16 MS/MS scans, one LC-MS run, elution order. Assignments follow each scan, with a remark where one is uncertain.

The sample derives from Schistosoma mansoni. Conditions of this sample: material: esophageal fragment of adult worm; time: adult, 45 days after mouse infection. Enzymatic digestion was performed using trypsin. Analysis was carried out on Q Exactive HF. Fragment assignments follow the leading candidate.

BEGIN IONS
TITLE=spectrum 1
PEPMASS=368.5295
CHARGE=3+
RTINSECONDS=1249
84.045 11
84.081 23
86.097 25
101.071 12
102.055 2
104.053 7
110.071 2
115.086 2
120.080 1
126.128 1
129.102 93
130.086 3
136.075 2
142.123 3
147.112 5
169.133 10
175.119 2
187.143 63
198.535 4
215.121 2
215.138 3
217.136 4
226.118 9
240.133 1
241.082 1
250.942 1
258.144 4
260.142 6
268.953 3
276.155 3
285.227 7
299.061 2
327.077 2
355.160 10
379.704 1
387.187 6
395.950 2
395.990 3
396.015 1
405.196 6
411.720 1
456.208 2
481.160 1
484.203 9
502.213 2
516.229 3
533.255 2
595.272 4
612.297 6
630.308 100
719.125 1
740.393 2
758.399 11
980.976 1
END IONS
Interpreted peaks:
m/z 147.112: y1+
m/z 276.155: y2+
m/z 405.196: y3+
m/z 533.255: y4+
m/z 630.308: y5+
m/z 758.399: y6+
m/z 379.704: y6++
m/z 215.138: b2+
m/z 129.102: y1-H2O+
m/z 130.086: y1-NH3+
m/z 258.144: y2-H2O+
m/z 387.187: y3-H2O+
m/z 516.229: y4-NH3+
m/z 612.297: y5-H2O+
m/z 740.393: y6-H2O+
m/z 187.143: a2+
m/z 226.118: internal-PQ
m/z 260.142: internal-MK
m/z 355.160: internal-PQE
m/z 484.203: internal-PQEE
m/z 84.045: immonium E-H2O
m/z 84.081: immonium K-NH3
m/z 86.097: immonium L/I
m/z 101.071: immonium Q
m/z 102.055: immonium E
m/z 104.053: immonium M
Proposed peptides:
1) TLMKPQEEK | 0.99
PTMs: none
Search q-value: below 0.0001
Stretches of unproven order: T1-L2

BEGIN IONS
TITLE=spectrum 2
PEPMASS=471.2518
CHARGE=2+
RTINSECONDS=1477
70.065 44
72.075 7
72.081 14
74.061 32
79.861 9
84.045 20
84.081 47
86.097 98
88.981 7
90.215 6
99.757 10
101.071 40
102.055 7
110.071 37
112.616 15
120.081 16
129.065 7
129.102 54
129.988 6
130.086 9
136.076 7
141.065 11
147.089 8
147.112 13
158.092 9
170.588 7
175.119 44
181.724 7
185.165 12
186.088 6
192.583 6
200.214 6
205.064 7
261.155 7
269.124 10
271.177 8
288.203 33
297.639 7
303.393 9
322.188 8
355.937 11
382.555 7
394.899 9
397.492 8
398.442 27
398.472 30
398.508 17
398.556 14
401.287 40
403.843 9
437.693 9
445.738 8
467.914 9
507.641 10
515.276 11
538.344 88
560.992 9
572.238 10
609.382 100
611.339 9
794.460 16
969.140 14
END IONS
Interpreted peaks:
m/z 175.119: y1+
m/z 288.203: y2+
m/z 401.287: y3+
m/z 538.344: y4+
m/z 609.382: y5+
m/z 794.460: y7+
m/z 205.064: b2+
m/z 158.092: y1-NH3+
m/z 271.177: y2-NH3+
m/z 141.065: b2-CH4SO+
m/z 269.124: b3-CH4SO+
m/z 186.088: internal-GQ
m/z 322.188: internal-AHL
m/z 84.045: immonium Q-NH3
m/z 86.097: immonium L/I
m/z 101.071: immonium Q
m/z 110.071: immonium H
Proposed peptides:
1) M[+15.9949]GQAHLLR | 0.99
PTMs: oxidation on M1
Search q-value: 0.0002
Stretches of unproven order: none

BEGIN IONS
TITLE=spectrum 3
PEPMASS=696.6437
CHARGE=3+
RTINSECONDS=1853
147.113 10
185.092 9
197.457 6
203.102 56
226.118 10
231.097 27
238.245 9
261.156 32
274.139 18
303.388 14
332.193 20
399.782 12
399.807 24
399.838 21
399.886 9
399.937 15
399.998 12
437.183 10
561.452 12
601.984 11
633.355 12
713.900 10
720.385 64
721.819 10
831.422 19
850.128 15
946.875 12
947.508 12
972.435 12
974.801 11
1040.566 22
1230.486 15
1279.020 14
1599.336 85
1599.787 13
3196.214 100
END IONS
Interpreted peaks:
m/z 147.113: y1+
m/z 261.156: y2+
m/z 332.193: y3+
m/z 633.355: y6+
m/z 720.385: y7+
m/z 231.097: b2+
m/z 831.422: y8-NH3+
m/z 203.102: a2+
Proposed peptides:
1) TEDC[+57.0215]KENTDFQSTSLANK | 0.90
PTMs: carbamidomethylation on C4
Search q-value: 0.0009
Taxon: Schistosoma mansoni
Stretches of unproven order: T1-E2, D3-Q11, T13-L15

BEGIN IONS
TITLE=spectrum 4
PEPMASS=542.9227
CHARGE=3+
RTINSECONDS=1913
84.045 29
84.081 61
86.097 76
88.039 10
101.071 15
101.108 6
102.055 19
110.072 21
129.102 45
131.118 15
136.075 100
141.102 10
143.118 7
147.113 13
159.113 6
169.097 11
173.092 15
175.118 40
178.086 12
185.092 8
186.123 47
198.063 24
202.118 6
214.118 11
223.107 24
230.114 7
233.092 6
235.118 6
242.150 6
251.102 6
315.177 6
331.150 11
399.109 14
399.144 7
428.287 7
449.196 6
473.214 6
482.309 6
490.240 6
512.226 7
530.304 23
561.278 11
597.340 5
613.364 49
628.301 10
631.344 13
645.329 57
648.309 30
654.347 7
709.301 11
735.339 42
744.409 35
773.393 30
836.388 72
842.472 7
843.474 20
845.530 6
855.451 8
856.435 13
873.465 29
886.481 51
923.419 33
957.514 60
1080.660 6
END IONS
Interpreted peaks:
m/z 175.118: y1+
m/z 530.304: y4+
m/z 645.329: y5+
m/z 744.409: y6+
m/z 235.118: b2+
m/z 512.226: b4+
m/z 628.301: y5-NH3+
m/z 331.150: b3-H2O+
m/z 84.045: immonium E-H2O
m/z 86.097: immonium L/I
m/z 88.039: immonium D
m/z 101.071: immonium Q
m/z 102.055: immonium E
m/z 110.072: immonium H
m/z 136.075: immonium Y
Proposed peptides:
1) HPNYENQVDNLQR | 0.99
PTMs: none
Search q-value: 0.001
Taxon: Schistosoma mansoni
Stretches of unproven order: H1-P2, N3-Y4, E5-Q7, N10-Q12
Probable co-eluting peptide: YSTSSAWER, charge 2, m/z 543.74; its peaks: b2+ 251.102, y3+ 490.240, y4+ 561.278, y5+ 648.309, y6+ 735.339, y7+ 836.388, y8+ 923.419

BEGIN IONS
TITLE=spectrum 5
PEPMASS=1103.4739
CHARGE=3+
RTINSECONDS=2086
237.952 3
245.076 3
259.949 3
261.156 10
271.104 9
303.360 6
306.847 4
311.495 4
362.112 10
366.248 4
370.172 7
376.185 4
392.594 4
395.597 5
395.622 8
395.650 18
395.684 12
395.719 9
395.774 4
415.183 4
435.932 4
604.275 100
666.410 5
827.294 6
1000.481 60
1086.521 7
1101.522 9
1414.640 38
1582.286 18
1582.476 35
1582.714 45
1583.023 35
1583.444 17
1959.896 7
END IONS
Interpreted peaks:
m/z 261.156: y3+
m/z 376.185: y4+
m/z 604.275: y6+
m/z 1000.481: y10+
m/z 1101.522: y11+
m/z 1414.640: y14+
m/z 362.112: b3+
m/z 415.183: internal-PSET
Proposed peptides:
1) NSC[+57.0215]VESGESNEKQESTQPSETPAEVPMDGGK | 0.60
2) anything else | 0.40

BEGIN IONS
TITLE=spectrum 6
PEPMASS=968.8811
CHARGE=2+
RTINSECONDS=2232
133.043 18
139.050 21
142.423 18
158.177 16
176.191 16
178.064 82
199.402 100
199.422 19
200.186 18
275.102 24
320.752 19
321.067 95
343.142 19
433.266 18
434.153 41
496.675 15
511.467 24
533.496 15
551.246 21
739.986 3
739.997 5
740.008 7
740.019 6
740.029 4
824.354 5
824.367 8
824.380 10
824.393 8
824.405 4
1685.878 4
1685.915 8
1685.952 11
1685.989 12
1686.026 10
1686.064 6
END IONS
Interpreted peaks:
m/z 551.246: y4+
m/z 824.380: y7+
m/z 321.067: b2+
m/z 434.153: b3+
m/z 133.043: a1+
Proposed peptides:
1) C[+57.0215]C[+57.0215]LM[+15.9949]GC[+57.0215]SIDSSVM[+15.9949]EQK | 0.90
PTMs: carbamidomethylation on C1, carbamidomethylation on C2, oxidation on M4, carbamidomethylation on C6 and oxidation on M13
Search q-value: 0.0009
Stretches of unproven order: M4-D9, S10-V12, M13-K16

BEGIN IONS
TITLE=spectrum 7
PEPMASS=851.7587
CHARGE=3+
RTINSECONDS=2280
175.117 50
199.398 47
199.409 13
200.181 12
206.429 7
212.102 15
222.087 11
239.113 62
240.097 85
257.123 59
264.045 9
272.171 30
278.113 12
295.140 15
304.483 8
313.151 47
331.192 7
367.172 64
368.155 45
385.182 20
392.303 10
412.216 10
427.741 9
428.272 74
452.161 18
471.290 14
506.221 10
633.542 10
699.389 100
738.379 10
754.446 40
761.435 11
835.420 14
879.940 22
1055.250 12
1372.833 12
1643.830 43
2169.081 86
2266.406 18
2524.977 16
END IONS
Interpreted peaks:
m/z 175.117: y1+
m/z 272.171: y2+
m/z 428.272: y3+
m/z 699.389: y6+
m/z 1643.830: y16+
m/z 2169.081: y21+
m/z 257.123: b2+
m/z 385.182: b3+
m/z 239.113: b2-H2O+
m/z 240.097: b2-NH3+
m/z 367.172: b3-H2O+
m/z 368.155: b3-NH3+
m/z 212.102: internal-NP
m/z 295.140: internal-QPS-H2O
m/z 313.151: internal-QPS
m/z 412.216: internal-PSQV
Proposed peptides:
1) QQQPSQVNPTGTSSVVTDVGDRPR | 0.90
PTMs: none
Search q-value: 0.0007
Taxon: Schistosoma mansoni
Stretches of unproven order: P4-N8, P9-D18, V19-D21

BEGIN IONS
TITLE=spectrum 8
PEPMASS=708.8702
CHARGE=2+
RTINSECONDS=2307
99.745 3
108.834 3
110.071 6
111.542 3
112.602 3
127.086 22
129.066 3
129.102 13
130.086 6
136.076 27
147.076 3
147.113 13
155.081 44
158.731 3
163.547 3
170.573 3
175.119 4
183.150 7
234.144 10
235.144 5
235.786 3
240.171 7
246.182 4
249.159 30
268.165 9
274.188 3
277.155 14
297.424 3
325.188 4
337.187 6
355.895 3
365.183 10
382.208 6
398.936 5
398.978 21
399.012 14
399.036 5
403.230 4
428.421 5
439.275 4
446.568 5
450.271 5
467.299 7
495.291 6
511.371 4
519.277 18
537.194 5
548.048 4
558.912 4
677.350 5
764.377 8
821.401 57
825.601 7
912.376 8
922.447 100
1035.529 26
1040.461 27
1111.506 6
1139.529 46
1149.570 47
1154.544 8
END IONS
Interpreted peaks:
m/z 147.113: y1+
m/z 246.182: y2+
m/z 519.277: y5+
m/z 677.350: y7+
m/z 764.377: y8+
m/z 821.401: y9+
m/z 922.447: y10+
m/z 1035.529: y11+
m/z 1149.570: y12+
m/z 155.081: b2+
m/z 268.165: b3+
m/z 382.208: b4+
m/z 495.291: b5+
m/z 129.102: y1-H2O+
m/z 130.086: y1-NH3+
m/z 365.183: b4-NH3+
m/z 127.086: a2+
m/z 240.171: a3+
m/z 467.299: a5+
m/z 325.188: internal-PIN
Proposed peptides:
1) GPINLTGSSASGEVK | 0.99
PTMs: none
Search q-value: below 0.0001
Stretches of unproven order: G1-P2, S9-A10, S11-E13

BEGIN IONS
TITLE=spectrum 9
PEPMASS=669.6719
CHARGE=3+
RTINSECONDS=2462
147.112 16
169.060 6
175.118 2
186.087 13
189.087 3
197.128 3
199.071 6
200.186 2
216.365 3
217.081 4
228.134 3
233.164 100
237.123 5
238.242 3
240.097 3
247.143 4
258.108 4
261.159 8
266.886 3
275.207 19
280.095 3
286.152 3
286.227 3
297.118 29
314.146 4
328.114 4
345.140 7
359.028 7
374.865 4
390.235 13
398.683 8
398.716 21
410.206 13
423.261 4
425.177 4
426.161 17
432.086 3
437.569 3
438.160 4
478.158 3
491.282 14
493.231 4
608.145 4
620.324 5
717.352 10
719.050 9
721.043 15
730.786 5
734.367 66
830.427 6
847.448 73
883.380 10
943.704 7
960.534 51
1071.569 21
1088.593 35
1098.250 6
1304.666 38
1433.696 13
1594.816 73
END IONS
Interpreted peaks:
m/z 147.112: y1+
m/z 275.207: y2+
m/z 390.235: y3+
m/z 491.282: y4+
m/z 620.324: y5+
m/z 734.367: y6+
m/z 847.448: y7+
m/z 960.534: y8+
m/z 1088.593: y9+
m/z 1304.666: y11+
m/z 1433.696: y12+
m/z 717.352: y12++
m/z 261.159: b2+
m/z 830.427: y7-NH3+
m/z 1071.569: y9-NH3+
m/z 233.164: a2+
m/z 186.087: internal-QG
m/z 189.087: internal-ES-CO
m/z 199.071: internal-ES-H2O
m/z 217.081: internal-ES
m/z 228.134: internal-LN
m/z 240.097: internal-QE-H2O
m/z 258.108: internal-QE
m/z 314.146: internal-QGQ
m/z 345.140: internal-QES
Proposed peptides:
1) FIQGQESEQLLNETDKK | 0.99
PTMs: none
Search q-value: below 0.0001
Taxon: Schistosoma mansoni
Stretches of unproven order: F1-I2, Q3-Q5, S7-E8

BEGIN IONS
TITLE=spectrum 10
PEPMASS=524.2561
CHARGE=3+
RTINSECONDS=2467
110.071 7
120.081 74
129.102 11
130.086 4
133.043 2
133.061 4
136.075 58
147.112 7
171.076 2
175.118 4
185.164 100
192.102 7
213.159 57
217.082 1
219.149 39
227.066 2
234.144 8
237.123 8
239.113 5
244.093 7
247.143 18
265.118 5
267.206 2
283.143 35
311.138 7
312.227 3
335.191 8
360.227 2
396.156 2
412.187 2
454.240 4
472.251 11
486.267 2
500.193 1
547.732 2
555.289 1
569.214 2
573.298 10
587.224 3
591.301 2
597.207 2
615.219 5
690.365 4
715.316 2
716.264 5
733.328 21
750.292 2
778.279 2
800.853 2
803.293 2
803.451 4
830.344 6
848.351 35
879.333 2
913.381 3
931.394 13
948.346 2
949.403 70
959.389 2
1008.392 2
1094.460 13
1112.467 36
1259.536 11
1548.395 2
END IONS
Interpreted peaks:
m/z 147.112: y1+
m/z 234.144: y2+
m/z 335.191: y3+
m/z 472.251: y4+
m/z 573.298: y5+
m/z 733.328: y6+
m/z 848.351: y7+
m/z 949.403: y8+
m/z 1112.467: y9+
m/z 1259.536: y10+
m/z 213.159: b2+
m/z 312.227: b3+
m/z 129.102: y1-H2O+
m/z 130.086: y1-NH3+
m/z 454.240: y4-H2O+
m/z 555.289: y5-H2O+
m/z 715.316: y6-H2O+
m/z 830.344: y7-H2O+
m/z 931.394: y8-H2O+
m/z 1094.460: y9-H2O+
m/z 547.732: y9-H2O++
m/z 185.164: a2+
m/z 217.082: internal-TD
m/z 219.149: internal-VF-CO
m/z 237.123: internal-YT-CO
m/z 239.113: internal-TH
m/z 247.143: internal-VF
m/z 265.118: internal-YT
m/z 283.143: internal-FY-CO
m/z 311.138: internal-FY
m/z 360.227: internal-LVF
m/z 412.187: internal-FYT
m/z 500.193: internal-C[+57.0215]THT
m/z 110.071: immonium H
m/z 120.081: immonium F
m/z 133.043: immonium C(cam)
m/z 136.075: immonium Y
Proposed peptides:
1) VLVFYTDC[+57.0215]THTSK | 0.99
PTMs: carbamidomethylation on C8
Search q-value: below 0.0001
Taxon: Schistosoma mansoni
Stretches of unproven order: V1-L2

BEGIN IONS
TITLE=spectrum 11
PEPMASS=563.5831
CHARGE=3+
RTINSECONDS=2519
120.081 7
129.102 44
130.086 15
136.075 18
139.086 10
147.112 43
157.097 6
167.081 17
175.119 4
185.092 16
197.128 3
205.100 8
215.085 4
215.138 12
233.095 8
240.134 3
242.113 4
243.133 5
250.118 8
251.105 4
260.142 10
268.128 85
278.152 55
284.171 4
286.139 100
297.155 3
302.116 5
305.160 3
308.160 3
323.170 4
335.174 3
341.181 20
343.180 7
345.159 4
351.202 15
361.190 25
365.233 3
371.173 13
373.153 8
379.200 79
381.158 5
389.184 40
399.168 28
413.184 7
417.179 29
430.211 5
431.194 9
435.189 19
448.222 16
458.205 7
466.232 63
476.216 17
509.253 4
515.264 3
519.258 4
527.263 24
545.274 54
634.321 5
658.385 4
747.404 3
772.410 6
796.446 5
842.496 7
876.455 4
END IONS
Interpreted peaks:
m/z 147.112: y1+
m/z 284.171: y2+
m/z 772.410: y7+
m/z 129.102: y1-H2O+
m/z 130.086: y1-NH3+
m/z 120.081: immonium F
m/z 136.075: immonium Y
Proposed peptides:
1) YGSAM[+15.9949]FDEGANFVHK | 0.60
2) anything else | 0.40

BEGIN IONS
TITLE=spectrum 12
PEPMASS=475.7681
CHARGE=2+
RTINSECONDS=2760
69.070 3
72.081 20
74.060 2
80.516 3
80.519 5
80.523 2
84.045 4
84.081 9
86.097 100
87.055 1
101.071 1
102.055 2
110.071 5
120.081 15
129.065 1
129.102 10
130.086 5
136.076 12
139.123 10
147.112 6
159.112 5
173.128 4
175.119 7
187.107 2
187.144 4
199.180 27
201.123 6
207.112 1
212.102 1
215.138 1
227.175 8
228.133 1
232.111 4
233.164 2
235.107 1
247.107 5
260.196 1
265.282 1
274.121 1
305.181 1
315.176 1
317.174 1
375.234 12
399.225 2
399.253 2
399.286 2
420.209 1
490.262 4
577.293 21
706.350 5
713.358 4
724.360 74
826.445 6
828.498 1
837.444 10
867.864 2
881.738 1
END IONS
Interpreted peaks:
m/z 175.119: y1+
m/z 375.234: y3+
m/z 490.262: y4+
m/z 577.293: y5+
m/z 724.360: y6+
m/z 837.444: y7+
m/z 227.175: b2+
m/z 706.350: y6-H2O+
m/z 199.180: a2+
m/z 173.128: internal-TV-CO
m/z 201.123: internal-TV
m/z 207.112: internal-FS-CO
m/z 235.107: internal-FS
m/z 72.081: immonium V
m/z 74.060: immonium T
m/z 86.097: immonium L/I
m/z 120.081: immonium F
Proposed peptides:
1) ILFSDTVR | 0.99
PTMs: none
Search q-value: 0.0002
Stretches of unproven order: T6-V7

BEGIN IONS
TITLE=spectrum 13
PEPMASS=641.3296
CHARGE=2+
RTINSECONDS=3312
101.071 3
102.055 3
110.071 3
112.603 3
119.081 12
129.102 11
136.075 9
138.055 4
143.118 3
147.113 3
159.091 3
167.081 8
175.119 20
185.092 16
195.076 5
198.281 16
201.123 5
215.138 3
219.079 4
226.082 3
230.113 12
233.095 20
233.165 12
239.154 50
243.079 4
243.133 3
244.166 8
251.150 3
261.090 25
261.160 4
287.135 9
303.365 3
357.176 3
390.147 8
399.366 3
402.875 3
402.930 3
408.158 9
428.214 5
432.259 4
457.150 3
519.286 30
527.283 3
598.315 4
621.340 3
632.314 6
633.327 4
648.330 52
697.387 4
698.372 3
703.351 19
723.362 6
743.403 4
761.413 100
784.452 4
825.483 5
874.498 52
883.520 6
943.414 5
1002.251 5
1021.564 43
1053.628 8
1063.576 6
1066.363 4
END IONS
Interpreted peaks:
m/z 175.119: y1+
m/z 432.259: y4+
m/z 519.286: y5+
m/z 648.330: y6+
m/z 761.413: y7+
m/z 874.498: y8+
m/z 1021.564: y9+
m/z 261.090: b2+
m/z 408.158: b3+
m/z 743.403: y7-H2O+
m/z 243.079: b2-H2O+
m/z 390.147: b3-H2O+
m/z 102.055: a1+
m/z 233.095: a2+
m/z 201.123: internal-TV
m/z 215.138: internal-IE-CO
m/z 233.165: internal-FI-CO
m/z 243.133: internal-IE
m/z 261.160: internal-FI
Proposed peptides:
1) EMFIIESGTVR | 0.99
PTMs: none
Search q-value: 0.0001
Taxon: Schistosoma mansoni
Stretches of unproven order: E1-M2, G8-V10
Probable co-eluting peptide: TQGLVDLQALPK, charge 2, m/z 641.87; its peaks: y1+ 147.113, b2+ 230.113, y2+ 244.166, b3+ 287.135, y7+ 784.452, y8+ 883.520, y10+ 1053.628

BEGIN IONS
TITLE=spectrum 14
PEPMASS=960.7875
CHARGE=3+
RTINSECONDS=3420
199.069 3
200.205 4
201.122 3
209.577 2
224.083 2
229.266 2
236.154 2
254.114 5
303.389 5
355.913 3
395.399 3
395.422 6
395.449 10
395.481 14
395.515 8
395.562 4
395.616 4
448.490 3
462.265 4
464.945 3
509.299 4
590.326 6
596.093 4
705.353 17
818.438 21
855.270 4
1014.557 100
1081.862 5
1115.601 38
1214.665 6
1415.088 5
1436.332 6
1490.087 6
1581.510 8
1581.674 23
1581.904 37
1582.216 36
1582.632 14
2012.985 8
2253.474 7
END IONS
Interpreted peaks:
m/z 462.265: y4+
m/z 590.326: y5+
m/z 705.353: y6+
m/z 818.438: y7+
m/z 1014.557: y9+
m/z 1115.601: y10+
m/z 1214.665: y11+
m/z 254.114: b3-H2O+
m/z 201.122: internal-LS
Proposed peptides:
1) SPSEQSSQLSTTM[+15.9949]NGDVTPVIDQLSSR | 0.90
PTMs: oxidation on M13
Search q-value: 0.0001
Stretches of unproven order: S1-D16, P19-V20, L24-R27

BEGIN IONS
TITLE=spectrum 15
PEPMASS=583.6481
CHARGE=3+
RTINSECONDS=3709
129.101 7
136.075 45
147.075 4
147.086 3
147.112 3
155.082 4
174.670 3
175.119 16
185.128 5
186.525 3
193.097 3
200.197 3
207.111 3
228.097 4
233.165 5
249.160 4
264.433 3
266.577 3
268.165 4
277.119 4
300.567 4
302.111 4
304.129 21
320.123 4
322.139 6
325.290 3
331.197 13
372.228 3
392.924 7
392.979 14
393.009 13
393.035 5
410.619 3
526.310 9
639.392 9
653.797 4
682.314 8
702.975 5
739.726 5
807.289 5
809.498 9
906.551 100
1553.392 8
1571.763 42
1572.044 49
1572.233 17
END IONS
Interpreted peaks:
m/z 175.119: y1+
m/z 526.310: y4+
m/z 639.392: y5+
m/z 809.498: y7+
m/z 906.551: y8+
m/z 322.139: b3+
m/z 304.129: b3-H2O+
m/z 147.075: a2+
m/z 155.082: internal-PG
m/z 268.165: internal-PGL
m/z 136.075: immonium Y
Proposed peptides:
1) SSFLYSSAPGLLTIHR | 0.90
PTMs: none
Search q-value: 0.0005
Taxon: Schistosoma mansoni
Stretches of unproven order: S1-F3, L4-A8, G10-L11, T13-H15

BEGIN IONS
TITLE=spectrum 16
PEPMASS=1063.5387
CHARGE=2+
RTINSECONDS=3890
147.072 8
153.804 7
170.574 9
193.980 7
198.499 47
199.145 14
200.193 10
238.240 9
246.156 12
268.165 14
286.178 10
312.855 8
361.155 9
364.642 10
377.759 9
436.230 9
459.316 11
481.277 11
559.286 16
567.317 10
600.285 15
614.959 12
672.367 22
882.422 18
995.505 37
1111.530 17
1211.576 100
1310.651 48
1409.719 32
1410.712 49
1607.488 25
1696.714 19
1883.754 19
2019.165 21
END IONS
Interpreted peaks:
m/z 567.317: y5+
m/z 882.422: y8+
m/z 995.505: y9+
m/z 1211.576: y11+
m/z 1310.651: y12+
m/z 1409.719: y13+
m/z 199.145: b2+
m/z 286.178: b3+
m/z 268.165: b3-H2O+
m/z 361.155: internal-SC[+57.0215]I
m/z 1410.712: y13+ 13C
Proposed peptides:
1) VVSASC[+57.0215]IVVTDIGEESYGLK | 0.90
PTMs: carbamidomethylation on C6
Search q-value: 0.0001
Taxon: Schistosoma mansoni
Stretches of unproven order: A4-I7, T10-D11, G13-E15, S16-K20